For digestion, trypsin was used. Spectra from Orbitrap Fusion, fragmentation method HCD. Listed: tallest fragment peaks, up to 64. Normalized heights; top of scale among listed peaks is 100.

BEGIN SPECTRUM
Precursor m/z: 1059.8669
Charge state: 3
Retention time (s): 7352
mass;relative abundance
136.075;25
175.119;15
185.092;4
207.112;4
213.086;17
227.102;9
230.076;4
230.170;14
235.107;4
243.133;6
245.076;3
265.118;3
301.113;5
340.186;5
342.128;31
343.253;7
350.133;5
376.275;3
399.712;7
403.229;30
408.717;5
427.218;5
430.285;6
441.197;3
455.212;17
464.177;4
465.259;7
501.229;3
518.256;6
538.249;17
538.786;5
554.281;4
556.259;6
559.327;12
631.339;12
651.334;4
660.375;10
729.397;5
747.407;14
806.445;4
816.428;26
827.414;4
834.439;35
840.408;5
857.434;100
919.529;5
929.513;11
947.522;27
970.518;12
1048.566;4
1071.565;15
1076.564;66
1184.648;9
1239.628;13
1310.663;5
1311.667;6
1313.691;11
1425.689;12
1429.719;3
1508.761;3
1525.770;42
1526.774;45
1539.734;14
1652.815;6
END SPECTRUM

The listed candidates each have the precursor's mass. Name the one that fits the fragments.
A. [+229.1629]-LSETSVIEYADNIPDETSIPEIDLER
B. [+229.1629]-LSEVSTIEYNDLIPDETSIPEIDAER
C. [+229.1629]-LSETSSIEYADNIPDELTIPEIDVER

Answer: C

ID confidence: 0.99
Fragment ions:
175.119,y1
403.229,y3
518.256,y4
631.339,y5
857.434,y7
970.518,y8
1071.565,y9
1184.648,y10
1313.691,y11
1525.770,y13
343.253,b1
430.285,b2
559.327,b3
660.375,b4
747.407,b5
834.439,b6
947.522,b7
1076.564,b8
1239.628,b9
1310.663,b10
1425.689,b11
1539.734,b12
1652.815,b13
501.229,y4-NH3
840.408,y7-NH3
729.397,b5-H2O
816.428,b6-H2O
929.513,b7-H2O
806.445,a6
919.529,a7
1048.566,a8
185.092,internal PD-CO
207.112,internal YA-CO
213.086,internal PD
227.102,internal PE
230.076,internal DN
235.107,internal YA
243.133,internal IE
245.076,internal DE
301.113,internal ADN
340.186,internal IPE
342.128,internal PDE
350.133,internal YAD
455.212,internal IPDE
464.177,internal YADN
554.281,internal PEIDV
556.259,internal PDELT
136.075,imm(Y)
230.170,cleaved tag
1311.667,b10 isotope
1526.774,y13 isotope